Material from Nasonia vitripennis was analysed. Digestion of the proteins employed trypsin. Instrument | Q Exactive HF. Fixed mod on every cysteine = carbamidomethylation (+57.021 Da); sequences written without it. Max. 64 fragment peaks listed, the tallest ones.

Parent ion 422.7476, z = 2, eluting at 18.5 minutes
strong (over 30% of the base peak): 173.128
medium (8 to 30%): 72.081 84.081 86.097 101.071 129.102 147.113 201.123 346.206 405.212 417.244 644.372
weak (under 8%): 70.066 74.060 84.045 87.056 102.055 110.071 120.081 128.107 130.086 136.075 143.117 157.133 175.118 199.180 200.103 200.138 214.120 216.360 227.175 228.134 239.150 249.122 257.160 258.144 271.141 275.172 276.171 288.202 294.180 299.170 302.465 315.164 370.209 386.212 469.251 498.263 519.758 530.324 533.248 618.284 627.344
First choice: TVNLAAQK, firm
Mods: none | Theoretical neutral mass: 843.4814 Da | Bonds covered: 6 of 7 | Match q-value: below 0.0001 | Organism: Nasonia vitripennis | Order not fixed by the main ion series: T1-V2
Fragment ions: {"72.081": "Imm-V", "74.060": "a1+", "84.045": "Imm-Q-NH3", "84.081": "Imm-K-NH3", "86.097": "Imm-L/I", "87.056": "Imm-N", "101.071": "Imm-Q", "129.102": "y1-H2O+", "130.086": "y1-NH3+", "147.113": "y1+", "173.128": "a2+", "200.103": "int(AQ)", "200.138": "int(NL-CO)", "201.123": "b2+", "214.120": "int(VN)", "228.134": "int(NL)", "257.160": "y2-H2O+", "258.144": "y2-NH3+", "271.141": "int(AAQ)", "275.172": "y2+", "299.170": "int(NLA)", "315.164": "b3+", "346.206": "y3+", "370.209": "int(NLAA)", "417.244": "y4+", "530.324": "y5+", "627.344": "y6-NH3+", "644.372": "y6+"}